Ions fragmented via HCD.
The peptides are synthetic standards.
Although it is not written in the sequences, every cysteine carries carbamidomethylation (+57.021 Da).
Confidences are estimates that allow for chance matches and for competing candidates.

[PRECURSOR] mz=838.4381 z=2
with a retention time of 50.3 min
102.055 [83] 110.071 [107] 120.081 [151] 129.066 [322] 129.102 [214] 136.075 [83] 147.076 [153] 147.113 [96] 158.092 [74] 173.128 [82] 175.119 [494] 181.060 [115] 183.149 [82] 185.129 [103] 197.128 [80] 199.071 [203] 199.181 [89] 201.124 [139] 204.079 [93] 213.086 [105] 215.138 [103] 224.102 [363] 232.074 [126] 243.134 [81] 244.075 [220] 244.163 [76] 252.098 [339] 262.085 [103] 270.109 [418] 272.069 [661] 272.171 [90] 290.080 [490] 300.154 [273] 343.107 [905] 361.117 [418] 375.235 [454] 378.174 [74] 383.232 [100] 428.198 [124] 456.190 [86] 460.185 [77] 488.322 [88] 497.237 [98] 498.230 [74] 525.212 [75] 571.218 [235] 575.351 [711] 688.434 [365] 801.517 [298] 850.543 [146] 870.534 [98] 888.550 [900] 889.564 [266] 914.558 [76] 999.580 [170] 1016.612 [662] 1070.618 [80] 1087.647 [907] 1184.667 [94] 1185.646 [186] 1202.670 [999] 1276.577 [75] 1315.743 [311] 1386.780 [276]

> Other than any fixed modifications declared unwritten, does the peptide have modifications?
No modification to report.

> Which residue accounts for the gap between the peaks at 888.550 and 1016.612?
Gap of 128.062 observed, consistent with residue mass 128.059 for glutamine (Q).

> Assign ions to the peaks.
a1	102.055
y1-NH3	158.092
int SL-CO	173.128
y1	175.119
int AL	185.129
int SL	201.124
int CA-CO	204.079
int CA	232.074
a2	262.085
b2-H2O	272.069
b2	290.080
int ALD	300.154
b3-H2O	343.107
b3	361.117
y3	375.235
b4-H2O	456.190
int CALD	460.185
y4	488.322
b5-H2O	571.218
y5	575.351
y6	688.434
y7	801.517
y8-H2O	870.534
y8	888.550
y9-NH3	999.580
y9	1016.612
y10-NH3	1070.618
y10	1087.647
y11-H2O	1184.667
y11-NH3	1185.646
y11	1202.670

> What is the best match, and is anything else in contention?
- ECALDAQSLISISLR (very strong)

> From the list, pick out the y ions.
y1, y3, y4, y5, y6, y7, y8, y9, y10 and y11.

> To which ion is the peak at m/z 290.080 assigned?
That peak, m/z 290.080, is b2: the first 2 residues (EC), charge 1+.

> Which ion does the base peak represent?
The peak at m/z 1202.670 comes from y11, that is, the last 11 residues (DAQSLISISLR), charge 1+.